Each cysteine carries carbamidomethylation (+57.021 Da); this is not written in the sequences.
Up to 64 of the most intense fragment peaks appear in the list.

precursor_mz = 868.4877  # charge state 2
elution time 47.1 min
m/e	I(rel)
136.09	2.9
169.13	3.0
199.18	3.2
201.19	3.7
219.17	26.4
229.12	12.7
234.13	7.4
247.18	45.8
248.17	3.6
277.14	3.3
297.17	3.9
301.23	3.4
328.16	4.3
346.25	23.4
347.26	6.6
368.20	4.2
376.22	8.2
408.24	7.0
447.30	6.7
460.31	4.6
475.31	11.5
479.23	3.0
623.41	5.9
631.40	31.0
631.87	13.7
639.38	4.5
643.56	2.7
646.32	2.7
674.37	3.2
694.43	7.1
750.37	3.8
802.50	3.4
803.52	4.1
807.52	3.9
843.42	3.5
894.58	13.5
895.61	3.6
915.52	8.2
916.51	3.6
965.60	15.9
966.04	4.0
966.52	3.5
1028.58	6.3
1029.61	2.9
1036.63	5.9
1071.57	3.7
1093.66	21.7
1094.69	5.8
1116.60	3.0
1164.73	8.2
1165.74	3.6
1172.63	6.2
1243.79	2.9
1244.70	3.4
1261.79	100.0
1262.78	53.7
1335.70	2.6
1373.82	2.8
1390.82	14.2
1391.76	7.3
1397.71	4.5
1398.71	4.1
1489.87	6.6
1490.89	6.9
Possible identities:
* FVVEPAGAASLAYLISK | 99%
Modified residues: none
Molecular formula: C82H130N18O23
Theoretical neutral mass: 1734.9556 Da
Precursor error: +3.0 ppm
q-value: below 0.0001
Protein match: threonine ammonia-lyase (Nmar_0848, A9A5N3)
Protein positions: 273-289
Organism: Nitrosopumilus maritimus
Neutral mass: 1734.961 Da
Residues the ladder does not order: F1-V2, S16-K17
Peak annotations: 1261.79 -> y13, 1262.78 -> y13+i, 247.18 -> b2, 631.40 -> y13(2+), 219.17 -> a2, 346.25 -> b3, 1093.66 -> y11, 965.60 -> y9, 1390.82 -> y14, 894.58 -> y8, 229.12 -> b2-H2O, 475.31 -> b4, 1164.73 -> y12, 234.13 -> y2, 1391.76 -> y14+i, 694.43 -> y6, 1490.89 -> y15+i, 447.30 -> a4, 347.26 -> y3, 1489.87 -> y15, 1036.63 -> y10, 623.41 -> y5, 1094.69 -> y11+i, 460.31 -> y4, 328.16 -> b3-H2O, 807.52 -> y7, 895.61 -> y8+i, 1165.74 -> y12+i, 1244.70 -> y13-NH3, 136.09 -> immonium Y, 1243.79 -> y13-H2O, 1373.82 -> y14-NH3

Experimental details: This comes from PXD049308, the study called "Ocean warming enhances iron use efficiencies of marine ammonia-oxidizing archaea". The sample originates from Nitrosopumilus maritimus SCM1. Digestion: trypsin. Which instrument? Orbitrap Fusion. Fragment m/z values are accurate only to about 0.5.